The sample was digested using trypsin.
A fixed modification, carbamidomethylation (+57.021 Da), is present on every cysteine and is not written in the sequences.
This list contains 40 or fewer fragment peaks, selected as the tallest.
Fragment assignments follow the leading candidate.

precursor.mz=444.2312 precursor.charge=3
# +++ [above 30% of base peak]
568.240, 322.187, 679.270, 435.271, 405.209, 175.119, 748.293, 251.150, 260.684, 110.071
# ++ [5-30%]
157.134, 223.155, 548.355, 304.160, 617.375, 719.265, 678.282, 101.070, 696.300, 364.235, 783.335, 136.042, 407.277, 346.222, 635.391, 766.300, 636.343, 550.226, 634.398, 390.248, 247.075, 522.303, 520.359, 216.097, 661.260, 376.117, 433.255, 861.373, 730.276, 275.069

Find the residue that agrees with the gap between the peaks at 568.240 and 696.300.
Observed difference: 128.060. Matching residue: glutamine (Q). Residue mass: 128.059.

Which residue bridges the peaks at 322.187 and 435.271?
The distance between the peaks is 113.084, which fits the residue mass of leucine or isoleucine (L/I), 113.084.

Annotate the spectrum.
101.070 (Imm-Q) | 110.071 (Imm-H) | 157.134 (a2+) | 175.119 (y1+) | 216.097 (int(SQ)) | 223.155 (int(IH-CO)) | 251.150 (int(IH)) | 304.160 (y2+) | 322.187 (b3+) | 364.235 (int(IHI)) | 405.209 (y3+) | 407.277 (a4+) | 435.271 (b4+) | 520.359 (a5+) | 548.355 (b5+) | 550.226 (y4-H2O+) | 568.240 (y4+) | 617.375 (b6-H2O+) | 635.391 (b6+) | 678.282 (y5-H2O+) | 679.270 (y5-NH3+) | 696.300 (y5+) | 766.300 (y6-NH3+) | 783.335 (y6+)

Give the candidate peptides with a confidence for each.
AIHIISQM(diox)TER
How sure: very likely